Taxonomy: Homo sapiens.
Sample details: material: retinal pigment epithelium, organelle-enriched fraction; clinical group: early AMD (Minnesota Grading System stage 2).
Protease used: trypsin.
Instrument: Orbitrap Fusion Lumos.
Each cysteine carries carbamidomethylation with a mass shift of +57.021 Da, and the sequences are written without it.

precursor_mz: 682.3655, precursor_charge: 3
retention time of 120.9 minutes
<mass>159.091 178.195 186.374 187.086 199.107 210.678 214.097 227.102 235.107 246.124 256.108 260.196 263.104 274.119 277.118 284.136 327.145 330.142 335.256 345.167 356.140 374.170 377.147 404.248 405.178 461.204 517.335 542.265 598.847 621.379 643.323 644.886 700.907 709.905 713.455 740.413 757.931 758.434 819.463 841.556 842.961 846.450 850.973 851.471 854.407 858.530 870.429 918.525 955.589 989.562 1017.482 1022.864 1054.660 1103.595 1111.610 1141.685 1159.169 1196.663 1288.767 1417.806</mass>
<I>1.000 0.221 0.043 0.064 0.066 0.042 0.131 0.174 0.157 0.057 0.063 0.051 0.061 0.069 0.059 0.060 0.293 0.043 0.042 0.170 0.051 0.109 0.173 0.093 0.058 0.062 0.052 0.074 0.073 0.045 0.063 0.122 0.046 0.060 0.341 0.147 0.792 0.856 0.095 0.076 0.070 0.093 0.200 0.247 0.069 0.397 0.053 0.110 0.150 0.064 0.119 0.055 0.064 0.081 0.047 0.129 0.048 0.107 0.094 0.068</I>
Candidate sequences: {"ASWWPEFSVNKPVIGSLK": "99%"}
Modifications: none
Error: -1.7 ppm
Share of listed intensity explained: 65%
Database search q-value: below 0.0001
From protein: Peroxisomal acyl-coenzyme A oxidase 3 (ACOX3, O15254)
Position in protein: 680-697
Species: Homo sapiens
Stretches of unproven order: A1-W3, P12-V13, G15-S16, L17-K18
Fragment assignments: 159.091 -> Imm-W, 758.434 -> y14^2+ isotope, 757.931 -> y14^2+, 713.455 -> y7, 327.145 -> b3-H2O, 851.471 -> y15^2+ isotope, 850.973 -> y15^2+, 227.102 -> int(PE), 235.107 -> int(FS), 955.589 -> y9, 1141.685 -> y11, 644.886 -> y12^2+, 374.170 -> int(PEF), 1288.767 -> y12, 404.248 -> y4, 841.556 -> y8, 274.119 -> int(SW), 1417.806 -> y13, 199.107 -> int(PE-CO), 1054.660 -> y10, 256.108 -> int(SW-H2O), 461.204 -> int(PEFS), 284.136 -> int(WP), 277.118 -> int(EF), 246.124 -> int(SW-CO), 517.335 -> y5, 260.196 -> y2